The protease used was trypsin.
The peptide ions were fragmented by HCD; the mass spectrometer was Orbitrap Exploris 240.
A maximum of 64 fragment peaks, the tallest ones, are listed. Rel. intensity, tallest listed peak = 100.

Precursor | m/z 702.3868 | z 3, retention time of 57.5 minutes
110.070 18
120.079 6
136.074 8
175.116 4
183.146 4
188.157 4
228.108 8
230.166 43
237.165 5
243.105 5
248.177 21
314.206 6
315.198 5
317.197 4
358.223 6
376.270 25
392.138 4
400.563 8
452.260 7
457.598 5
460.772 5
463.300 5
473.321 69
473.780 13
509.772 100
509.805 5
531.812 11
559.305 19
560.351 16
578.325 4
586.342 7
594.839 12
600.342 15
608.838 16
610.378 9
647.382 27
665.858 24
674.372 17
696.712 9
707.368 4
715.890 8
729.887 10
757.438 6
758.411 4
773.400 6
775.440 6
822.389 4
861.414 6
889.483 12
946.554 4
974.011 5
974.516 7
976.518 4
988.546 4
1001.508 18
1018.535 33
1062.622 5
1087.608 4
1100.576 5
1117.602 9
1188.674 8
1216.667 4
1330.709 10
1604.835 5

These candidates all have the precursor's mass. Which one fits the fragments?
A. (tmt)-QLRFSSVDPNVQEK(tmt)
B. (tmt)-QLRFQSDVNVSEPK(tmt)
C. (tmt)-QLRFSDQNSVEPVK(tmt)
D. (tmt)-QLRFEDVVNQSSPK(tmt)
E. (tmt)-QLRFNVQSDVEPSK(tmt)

Answer: D ((tmt)-QLRFEDVVNQSSPK(tmt)). The b and y ions that match come to 4 for A, 5 for B, 3 for C, 21 for D and 7 for E.

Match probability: 99%
Matched peaks: 376.27 y1; 473.32 y2; 237.17 y2²⁺; 560.35 y3; 647.38 y4; 775.44 y5; 889.48 y6; 988.55 y7; 1087.61 y8; 358.22 b1; 314.21 b3²⁺; 452.26 b5²⁺; 1018.54 b6; 509.77 b6²⁺; 1117.60 b7; 559.31 b7²⁺; 1216.67 b8; 608.84 b8²⁺; 1330.71 b9; 665.86 b9²⁺; 729.89 b10²⁺; 773.40 b11²⁺; 758.41 y5-NH3; 610.38 b3-NH3; 757.44 b4-NH3; 1001.51 b6-NH3; 1100.58 b7-NH3; 1188.67 a8; 696.71 prec-NH3³⁺; 243.11 internal-NQ; 392.14 internal-FED; 120.08 imm F; 230.17 tag ion